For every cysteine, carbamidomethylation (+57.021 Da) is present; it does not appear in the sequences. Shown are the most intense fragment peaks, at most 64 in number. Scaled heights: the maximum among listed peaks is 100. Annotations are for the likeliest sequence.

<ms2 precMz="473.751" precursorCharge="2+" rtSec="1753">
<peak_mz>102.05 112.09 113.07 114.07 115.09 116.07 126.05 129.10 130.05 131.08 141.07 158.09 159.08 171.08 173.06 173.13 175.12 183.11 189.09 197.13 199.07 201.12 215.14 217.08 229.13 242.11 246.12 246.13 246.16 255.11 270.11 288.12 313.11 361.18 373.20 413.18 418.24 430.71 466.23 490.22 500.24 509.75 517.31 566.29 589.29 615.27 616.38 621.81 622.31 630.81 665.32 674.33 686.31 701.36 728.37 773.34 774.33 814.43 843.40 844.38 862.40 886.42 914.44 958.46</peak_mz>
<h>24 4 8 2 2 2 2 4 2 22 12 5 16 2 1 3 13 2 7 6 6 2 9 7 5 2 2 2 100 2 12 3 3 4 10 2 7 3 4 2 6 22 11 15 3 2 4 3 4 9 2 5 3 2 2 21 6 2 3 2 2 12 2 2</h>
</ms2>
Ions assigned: y1 (175.12) | y2 (246.16) | y4 (418.24) | y5 (517.31) | b2 (159.08) | b3 (288.12) | y1-17 (158.09) | y2-17 (229.13) | b2-18 (141.07) | b3-18 (270.11) | a2 (131.08) | internal VT-28 (173.13) | internal VT-18 (183.11) | internal VT (201.12) | imm. R-17 (112.09)
Sequences that fit:
* SAQ(deam)AAVTAAR (0.99)
Monoisotopic mass: 945.4880 Da; Share of listed intensity explained: 46%; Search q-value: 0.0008; From protein: HlyD family secretion protein (Rmet_1685, Q1LMR0); Protein positions: 163-172; Observed mass: 945.487 Da; Order not shown by the fragments: S1-A2, T7-A8

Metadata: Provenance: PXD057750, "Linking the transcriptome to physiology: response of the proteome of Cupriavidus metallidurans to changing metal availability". The sample analysed here came from Cupriavidus metallidurans CH34. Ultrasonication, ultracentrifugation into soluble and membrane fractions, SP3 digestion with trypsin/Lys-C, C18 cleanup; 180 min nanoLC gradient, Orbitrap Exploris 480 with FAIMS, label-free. The sample: medium: Tris-buffered mineral salt medium with sodium gluconate. Digestion was done with trypsin. Fragment spectra were generated by HCD and measured on Orbitrap Exploris 480.